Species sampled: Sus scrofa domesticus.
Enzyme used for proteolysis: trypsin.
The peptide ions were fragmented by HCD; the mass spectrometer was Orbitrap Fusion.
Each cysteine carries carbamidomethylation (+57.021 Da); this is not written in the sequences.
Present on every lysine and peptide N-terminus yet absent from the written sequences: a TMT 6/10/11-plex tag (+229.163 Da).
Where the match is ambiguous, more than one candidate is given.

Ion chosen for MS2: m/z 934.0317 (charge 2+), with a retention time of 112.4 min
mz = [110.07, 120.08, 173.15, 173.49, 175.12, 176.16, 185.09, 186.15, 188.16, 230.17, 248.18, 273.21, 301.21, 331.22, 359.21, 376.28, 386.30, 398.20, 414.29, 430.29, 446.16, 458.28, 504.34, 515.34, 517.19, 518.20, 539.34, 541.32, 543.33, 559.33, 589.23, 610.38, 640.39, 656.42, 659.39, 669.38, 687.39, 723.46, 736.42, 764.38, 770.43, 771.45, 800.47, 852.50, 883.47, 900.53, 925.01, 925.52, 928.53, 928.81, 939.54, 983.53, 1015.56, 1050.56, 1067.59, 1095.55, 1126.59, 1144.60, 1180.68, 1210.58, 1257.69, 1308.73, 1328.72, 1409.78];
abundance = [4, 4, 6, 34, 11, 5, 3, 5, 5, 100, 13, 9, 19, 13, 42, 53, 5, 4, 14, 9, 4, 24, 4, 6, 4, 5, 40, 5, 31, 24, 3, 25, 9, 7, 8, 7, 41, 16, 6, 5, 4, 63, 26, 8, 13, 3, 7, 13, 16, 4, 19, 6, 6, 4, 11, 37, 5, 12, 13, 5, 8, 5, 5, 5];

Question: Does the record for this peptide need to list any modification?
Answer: The answer is no.

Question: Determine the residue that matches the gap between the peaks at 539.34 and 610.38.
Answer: The difference is 71.04, which corresponds to alanine (A), residue mass 71.04.

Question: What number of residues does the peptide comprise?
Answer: It has 12 residues.

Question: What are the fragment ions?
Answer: 376.28 -> y1 +K; 539.34 -> y2 +Y; 610.38 -> y3 +A; 723.46 -> y4 +I; 852.50 -> y5 +E; 939.54 -> y6 +S; 1067.59 -> y7 +Q; 1180.68 -> y8 +L; 1308.73 -> y9 +Q; 1409.78 -> y10 +T; 359.21 -> b1 +E; 458.28 -> b2 +V; 559.33 -> b3 +T; 687.39 -> b4 +Q; 800.47 -> b5 +L; 928.53 -> b6 +Q; 1015.56 -> b7 +S; 1144.60 -> b8 +E; 1257.69 -> b9 +I; 1328.72 -> b10 +A; 1050.56 -> y7-NH3; 541.32 -> b3-H2O; 669.38 -> b4-H2O; 1126.59 -> b8-H2O; 331.22 -> a1; 430.29 -> a2; 659.39 -> a4; 900.53 -> a6; 925.52 -> parent-NH3++; 230.17 -> tag ion

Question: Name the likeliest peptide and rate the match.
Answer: EVTQLQSEIAYK [0.99]
Apparently also in the isolation window: ALELDPDNETYK/2 at m/z 933.50, with 414.29 -> b2; 543.33 -> b3; 640.39 -> y3; 656.42 -> b4; 771.45 -> b5; 883.47 -> y5; 983.53 -> b7; 1095.55 -> y7; 1210.58 -> y8